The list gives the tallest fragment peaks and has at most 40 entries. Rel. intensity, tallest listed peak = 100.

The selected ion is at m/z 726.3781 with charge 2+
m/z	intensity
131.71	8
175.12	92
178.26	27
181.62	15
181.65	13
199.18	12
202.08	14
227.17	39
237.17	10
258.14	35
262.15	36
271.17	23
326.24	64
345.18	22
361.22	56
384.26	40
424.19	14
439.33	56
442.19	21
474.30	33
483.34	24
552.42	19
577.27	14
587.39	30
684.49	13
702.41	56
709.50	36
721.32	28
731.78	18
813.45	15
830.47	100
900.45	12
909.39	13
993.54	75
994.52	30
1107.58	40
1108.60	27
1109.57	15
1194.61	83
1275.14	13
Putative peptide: SGISNYQDLIVSR, confident, 99%
Precursor mass error: +0.0 ppm | Share of listed intensity explained: 63% | Cleavages seen: 10 of 12 | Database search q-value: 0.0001 | Precursor neutral mass: 1450.742 Da | Stretches of unproven order: S1-I3
Peak labels:
- 175.12: y1
- 262.15: y2
- 361.22: y3
- 474.30: y4
- 587.39: y5
- 702.41: y6
- 830.47: y7
- 993.54: y8
- 1107.58: y9
- 1194.61: y10
- 258.14: b3
- 345.18: b4
- 813.45: y7-NH3
- 442.19: b5-NH3
- 199.18: internal-LI-CO
- 227.17: internal-LI
- 326.24: internal-LIV

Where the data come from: Sample conditions: organism: Saccharomyces cerevisiae. Cleavage enzyme: trypsin. Tandem mass spectra were obtained by HCD.